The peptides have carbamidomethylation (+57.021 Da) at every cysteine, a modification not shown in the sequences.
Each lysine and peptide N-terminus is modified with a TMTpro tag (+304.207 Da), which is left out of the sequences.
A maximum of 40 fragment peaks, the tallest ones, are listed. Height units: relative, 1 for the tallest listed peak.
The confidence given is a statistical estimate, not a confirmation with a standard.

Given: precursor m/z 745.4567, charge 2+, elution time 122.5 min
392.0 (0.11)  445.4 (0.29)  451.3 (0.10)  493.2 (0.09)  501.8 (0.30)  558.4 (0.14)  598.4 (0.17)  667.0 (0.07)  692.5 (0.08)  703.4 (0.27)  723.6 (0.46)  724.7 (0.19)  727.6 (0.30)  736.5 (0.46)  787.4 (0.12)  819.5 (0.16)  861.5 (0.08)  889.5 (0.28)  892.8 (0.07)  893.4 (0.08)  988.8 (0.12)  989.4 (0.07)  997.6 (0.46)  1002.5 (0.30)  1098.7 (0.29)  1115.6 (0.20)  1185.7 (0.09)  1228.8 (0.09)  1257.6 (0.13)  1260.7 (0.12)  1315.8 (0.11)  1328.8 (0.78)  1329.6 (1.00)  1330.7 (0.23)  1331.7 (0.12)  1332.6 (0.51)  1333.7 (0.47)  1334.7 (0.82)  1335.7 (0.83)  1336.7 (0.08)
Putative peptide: STPLWLLLSR, probability 0.99
Calculated monoisotopic mass: 1488.8989 Da
Precursor error: -0.0 ppm
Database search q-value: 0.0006
Species: Mus musculus
Residues the ladder does not order: P3-L4
Fragment assignments:
y8+: 997.6
parent-H2O++: 736.5
b6+: 1002.5
y9+: 1098.7
b5+: 889.5
b4+: 703.4
b7+: 1115.6
y6+: 787.4
b9+: 1315.8
b8+: 1228.8
b2+: 493.2
a5+: 861.5

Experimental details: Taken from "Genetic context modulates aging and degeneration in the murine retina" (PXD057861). Sample: Mus musculus. Sample details: material: retina; mixed conditions: nine mouse strains at 4, 12 and 18 months, both sexes, plus pooled carrier channel. Cleaved with trypsin. Acquired on Orbitrap Eclipse with CID. MS2 resolution: low (0.5 m/z tolerance).